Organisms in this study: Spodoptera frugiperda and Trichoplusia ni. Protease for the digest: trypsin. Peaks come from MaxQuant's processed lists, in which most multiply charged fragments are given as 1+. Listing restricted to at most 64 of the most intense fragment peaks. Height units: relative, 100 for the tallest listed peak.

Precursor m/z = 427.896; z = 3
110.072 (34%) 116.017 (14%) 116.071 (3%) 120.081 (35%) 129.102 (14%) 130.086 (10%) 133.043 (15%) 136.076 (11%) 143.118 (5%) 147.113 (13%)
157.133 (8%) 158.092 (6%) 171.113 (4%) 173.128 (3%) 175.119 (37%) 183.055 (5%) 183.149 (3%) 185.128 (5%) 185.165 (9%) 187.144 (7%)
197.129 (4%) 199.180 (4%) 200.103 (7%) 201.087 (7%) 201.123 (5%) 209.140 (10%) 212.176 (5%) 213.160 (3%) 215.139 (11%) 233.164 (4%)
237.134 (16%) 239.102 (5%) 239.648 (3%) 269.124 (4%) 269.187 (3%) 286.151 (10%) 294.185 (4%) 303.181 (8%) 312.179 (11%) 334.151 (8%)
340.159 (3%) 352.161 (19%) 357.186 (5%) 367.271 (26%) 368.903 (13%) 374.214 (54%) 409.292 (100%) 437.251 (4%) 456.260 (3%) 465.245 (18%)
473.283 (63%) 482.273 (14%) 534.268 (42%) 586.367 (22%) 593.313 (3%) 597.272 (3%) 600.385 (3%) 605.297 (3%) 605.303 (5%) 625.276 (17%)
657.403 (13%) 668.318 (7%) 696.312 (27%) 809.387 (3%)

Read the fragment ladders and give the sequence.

At charge 3+, a precursor m/z of 427.896 gives a neutral mass of 1280.666 Da.

y-ion ladder, read starting at the C-terminus, from H2O plus a proton (19.018):
y1 175.119: +156.101 = R
y2 303.181: +128.062 = Q
y3 374.214: +71.033 = A
y4 473.283: +99.069 = V
y5 586.367: +113.084 = L/I
y6 657.403: +71.036 = A
Whole peptide (MH+) minus the last y ion: 624.27 = a gap that this step does not resolve

Reading the b ions from the N-terminus, with a proton (1.007) as the start:
b2 237.134: +236.127 = a gap that may be H + V (this step gives no order)
b3 352.161: +115.027 = D
b4 465.245: +113.084 = L/I
b5 625.276: +160.031 = C(+57.02)
b6 696.312: +71.036 = A

These singly charged ions give only part of the sequence: <gap 236.127>DLC[+57.0215]ALVAQR. L stands for leucine or isoleucine, which have the same mass.

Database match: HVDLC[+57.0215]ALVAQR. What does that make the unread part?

236.127 Da is HV, whose residues add up to 236.127.
Its calculated mass is 1280.666 Da, and the precursor gives 1280.666.

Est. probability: 99%
Assigned peaks:
mz,ion
473.28,y4
374.21,y3
175.12,y1
110.07,imm(H)
696.31,b6
586.37,y5
352.16,b3
465.25,b4
625.28,b5
237.13,b2
133.04,imm(C(cam))
657.40,y6
209.14,a2
286.15,y2-NH3
185.17,int LV-CO
303.18,y2
157.13,int AL-CO
334.15,b3-H2O
668.32,a6
200.10,int AQ
158.09,y1-NH3
185.13,int AL
357.19,y3-NH3
143.12,int VA-CO
437.25,a4
171.11,int VA
213.16,int LV
456.26,y4-NH3